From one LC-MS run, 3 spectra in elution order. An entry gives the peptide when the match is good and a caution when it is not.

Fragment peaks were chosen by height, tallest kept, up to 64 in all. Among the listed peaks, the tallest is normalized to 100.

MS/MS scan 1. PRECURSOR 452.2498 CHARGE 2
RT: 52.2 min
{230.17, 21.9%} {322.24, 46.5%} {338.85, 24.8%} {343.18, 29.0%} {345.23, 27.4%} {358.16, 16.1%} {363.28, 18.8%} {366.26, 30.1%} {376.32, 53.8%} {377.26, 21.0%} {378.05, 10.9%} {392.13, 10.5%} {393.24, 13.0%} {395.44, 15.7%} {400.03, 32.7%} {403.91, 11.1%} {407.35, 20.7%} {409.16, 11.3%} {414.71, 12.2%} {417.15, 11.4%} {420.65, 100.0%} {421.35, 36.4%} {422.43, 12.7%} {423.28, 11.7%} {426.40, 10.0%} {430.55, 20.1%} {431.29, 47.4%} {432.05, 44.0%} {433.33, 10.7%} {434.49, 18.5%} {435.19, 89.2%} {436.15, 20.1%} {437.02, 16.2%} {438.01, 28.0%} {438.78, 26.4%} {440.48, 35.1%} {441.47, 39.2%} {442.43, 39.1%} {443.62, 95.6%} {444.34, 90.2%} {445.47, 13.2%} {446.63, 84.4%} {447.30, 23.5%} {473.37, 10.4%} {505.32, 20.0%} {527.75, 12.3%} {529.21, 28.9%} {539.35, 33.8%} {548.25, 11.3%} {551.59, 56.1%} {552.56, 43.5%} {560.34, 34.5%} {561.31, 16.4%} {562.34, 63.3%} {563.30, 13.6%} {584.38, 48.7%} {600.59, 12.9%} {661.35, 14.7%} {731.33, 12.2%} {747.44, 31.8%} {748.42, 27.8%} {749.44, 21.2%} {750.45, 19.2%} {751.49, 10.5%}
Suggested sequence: unassigned

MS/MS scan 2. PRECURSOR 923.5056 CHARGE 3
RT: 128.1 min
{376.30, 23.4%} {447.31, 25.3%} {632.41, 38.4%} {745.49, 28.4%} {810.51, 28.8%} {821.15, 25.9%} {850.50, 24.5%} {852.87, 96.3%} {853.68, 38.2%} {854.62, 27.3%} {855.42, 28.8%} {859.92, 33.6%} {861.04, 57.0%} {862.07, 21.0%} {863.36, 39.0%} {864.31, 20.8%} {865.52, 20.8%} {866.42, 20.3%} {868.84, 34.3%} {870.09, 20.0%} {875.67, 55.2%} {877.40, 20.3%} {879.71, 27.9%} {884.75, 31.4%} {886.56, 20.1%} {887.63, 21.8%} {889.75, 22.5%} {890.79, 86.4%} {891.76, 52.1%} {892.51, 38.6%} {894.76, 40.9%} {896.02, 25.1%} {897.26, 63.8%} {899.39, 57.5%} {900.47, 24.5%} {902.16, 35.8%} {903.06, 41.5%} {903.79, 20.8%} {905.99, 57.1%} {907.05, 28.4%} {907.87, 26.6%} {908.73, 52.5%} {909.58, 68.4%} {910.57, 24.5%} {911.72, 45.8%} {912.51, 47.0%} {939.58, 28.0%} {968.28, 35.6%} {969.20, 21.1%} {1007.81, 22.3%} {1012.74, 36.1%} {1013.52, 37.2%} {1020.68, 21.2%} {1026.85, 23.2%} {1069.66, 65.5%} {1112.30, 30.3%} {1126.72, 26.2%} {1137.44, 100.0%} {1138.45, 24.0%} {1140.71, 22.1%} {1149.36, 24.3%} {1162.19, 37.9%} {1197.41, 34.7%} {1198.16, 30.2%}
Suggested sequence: unassigned

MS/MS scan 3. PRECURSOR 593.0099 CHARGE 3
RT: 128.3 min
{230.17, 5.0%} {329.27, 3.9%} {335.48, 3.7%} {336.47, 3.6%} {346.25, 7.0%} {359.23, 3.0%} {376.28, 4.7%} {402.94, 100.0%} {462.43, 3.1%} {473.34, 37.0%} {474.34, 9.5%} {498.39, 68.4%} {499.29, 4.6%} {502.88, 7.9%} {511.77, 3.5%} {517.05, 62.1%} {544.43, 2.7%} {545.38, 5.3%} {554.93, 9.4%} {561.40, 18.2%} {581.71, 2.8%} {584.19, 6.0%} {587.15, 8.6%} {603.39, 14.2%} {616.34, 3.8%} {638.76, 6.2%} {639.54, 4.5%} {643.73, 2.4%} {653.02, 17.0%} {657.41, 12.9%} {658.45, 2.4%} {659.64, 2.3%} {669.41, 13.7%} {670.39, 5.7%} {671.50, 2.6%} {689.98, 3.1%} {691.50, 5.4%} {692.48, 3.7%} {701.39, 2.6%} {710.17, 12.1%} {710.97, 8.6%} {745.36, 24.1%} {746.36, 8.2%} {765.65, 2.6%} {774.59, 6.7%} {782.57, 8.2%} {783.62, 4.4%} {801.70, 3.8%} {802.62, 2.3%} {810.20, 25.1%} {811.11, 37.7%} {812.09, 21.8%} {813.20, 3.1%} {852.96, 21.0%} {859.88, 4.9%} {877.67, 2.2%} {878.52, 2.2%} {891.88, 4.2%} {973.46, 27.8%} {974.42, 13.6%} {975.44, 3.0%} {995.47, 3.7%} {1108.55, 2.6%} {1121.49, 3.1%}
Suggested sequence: no confident match

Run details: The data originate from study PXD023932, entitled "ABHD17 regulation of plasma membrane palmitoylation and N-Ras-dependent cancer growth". Taxon: Homo sapiens. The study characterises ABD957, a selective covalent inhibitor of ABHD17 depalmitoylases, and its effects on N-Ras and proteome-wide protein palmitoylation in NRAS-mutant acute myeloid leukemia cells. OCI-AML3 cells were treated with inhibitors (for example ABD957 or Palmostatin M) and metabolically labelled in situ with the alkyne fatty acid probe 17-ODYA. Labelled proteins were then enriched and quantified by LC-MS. Sample details: strain: OCI-AML3; material: cells. Cleaved with trypsin. The technique used to fragment the peptides was CID. The fragment scans are low resolution (about ±0.5 m/z).